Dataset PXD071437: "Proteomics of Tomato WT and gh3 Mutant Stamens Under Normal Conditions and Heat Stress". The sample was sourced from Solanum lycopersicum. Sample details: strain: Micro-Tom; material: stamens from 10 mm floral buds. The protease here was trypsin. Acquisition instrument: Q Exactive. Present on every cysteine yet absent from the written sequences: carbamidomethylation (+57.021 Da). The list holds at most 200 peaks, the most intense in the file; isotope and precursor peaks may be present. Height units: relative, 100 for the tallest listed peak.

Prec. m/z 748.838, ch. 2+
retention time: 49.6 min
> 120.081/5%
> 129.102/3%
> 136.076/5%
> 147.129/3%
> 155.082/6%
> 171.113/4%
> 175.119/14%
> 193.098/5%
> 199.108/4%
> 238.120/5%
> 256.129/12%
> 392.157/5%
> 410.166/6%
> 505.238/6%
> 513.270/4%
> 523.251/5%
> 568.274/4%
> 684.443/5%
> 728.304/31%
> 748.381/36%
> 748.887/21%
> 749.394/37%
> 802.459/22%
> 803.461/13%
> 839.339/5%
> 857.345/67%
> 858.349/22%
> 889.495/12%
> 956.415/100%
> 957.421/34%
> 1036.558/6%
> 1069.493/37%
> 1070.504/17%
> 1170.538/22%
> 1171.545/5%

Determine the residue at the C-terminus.
That is arginine (R).

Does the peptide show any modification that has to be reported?
No, none.

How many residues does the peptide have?
Peptide length = 13 residues.

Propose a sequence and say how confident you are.
GDGPTLVECETYR (confident, 99%)

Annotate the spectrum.
136.076 Imm-Y, 155.082 internal-GP, 171.113 internal-PT-CO, 175.119 y1, 199.108 internal-PT, 238.120 internal-GPT-H2O, 256.129 internal-GPT, 410.166 b5-H2O, 523.251 b6-H2O, 568.274 y4, 728.304 y5, 839.339 y6-H2O, 857.345 y6, 858.349 y6 isotope, 956.415 y7, 957.421 y7 isotope, 1069.493 y8, 1070.504 y8 isotope, 1170.538 y9, 1171.545 y9 isotope